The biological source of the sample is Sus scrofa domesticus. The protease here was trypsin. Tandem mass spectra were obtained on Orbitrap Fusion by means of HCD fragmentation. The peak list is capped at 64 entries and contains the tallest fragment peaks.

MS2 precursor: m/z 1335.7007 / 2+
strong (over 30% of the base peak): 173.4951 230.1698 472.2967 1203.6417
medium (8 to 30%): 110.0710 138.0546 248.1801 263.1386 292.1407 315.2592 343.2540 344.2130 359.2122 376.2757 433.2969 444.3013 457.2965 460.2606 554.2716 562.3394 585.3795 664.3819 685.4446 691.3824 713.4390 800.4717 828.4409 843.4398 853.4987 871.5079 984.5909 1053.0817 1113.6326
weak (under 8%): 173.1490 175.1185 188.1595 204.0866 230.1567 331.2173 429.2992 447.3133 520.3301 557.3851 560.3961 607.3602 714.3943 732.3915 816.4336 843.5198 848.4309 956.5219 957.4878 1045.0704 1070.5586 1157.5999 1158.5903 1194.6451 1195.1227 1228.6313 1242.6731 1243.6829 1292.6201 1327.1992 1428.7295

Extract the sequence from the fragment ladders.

For the precursor at m/z 1335.7007 in charge state 2+, the neutral mass is 2669.387 Da.

Reading from the C-terminal end, the y series starts at water plus a proton (19.018):
y1 376.2757: +357.2579 = K(+229.16)
y2 433.2969: +57.0212 = G
y3 562.3394: +129.0425 = E
y4 691.3824: +129.0430 = E
y5 828.4409: +137.0585 = H
y6 957.4878: +129.0469 = E
y7 1070.5586: +113.0708 = L/I
y8 1157.5999: +87.0413 = S
y9 1228.6313: +71.0314 = A
Delta mass, final y ion to intact peptide (MH+): 1441.76 = an unassigned stretch

b series read N-terminus first; origin at a proton (1.007):
b1 343.2540: +342.2467 = L/I with the terminal +229.16
b2 472.2967: +129.0427 = E
b3 585.3795: +113.0828 = L/I
b4 713.4390: +128.0595 = Q
b5 800.4717: +87.0327 = S
b6 871.5079: +71.0362 = A
b7 984.5909: +113.0830 = L/I
b8 1113.6326: +129.0417 = E
b9 1242.6731: +129.0405 = E

b 1242.6731 plus y 1228.6313 differs from the neutral mass plus two protons by 200.10 = perhaps A + E, or L/I + S, or T + V (order unknown)

That gives [TMT6plex]-LELQSALEE[200.10 Da]ASLEHEEGK[TMT6plex]; these steps do not settle the rest. L = Leu or Ile.

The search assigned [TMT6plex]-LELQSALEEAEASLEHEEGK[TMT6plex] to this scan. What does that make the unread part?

AE weighs 200.080, for the gap of 200.10.
Its calculated mass is 2669.380 Da, and the precursor gives 2669.387.

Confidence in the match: near certain, 99%
Peaks accounted for:
376.2757 y1
433.2969 y2
562.3394 y3
691.3824 y4
828.4409 y5
957.4878 y6
1070.5586 y7
1157.5999 y8
1228.6313 y9
343.2540 b1
472.2967 b2
585.3795 b3
713.4390 b4
800.4717 b5
871.5079 b6
984.5909 b7
1113.6326 b8
1242.6731 b9
853.4987 b6-H2O
315.2592 a1
444.3013 a2
557.3851 a3
685.4446 a4
110.0710 Imm-H
230.1698 intact tag
1243.6829 b9 M+1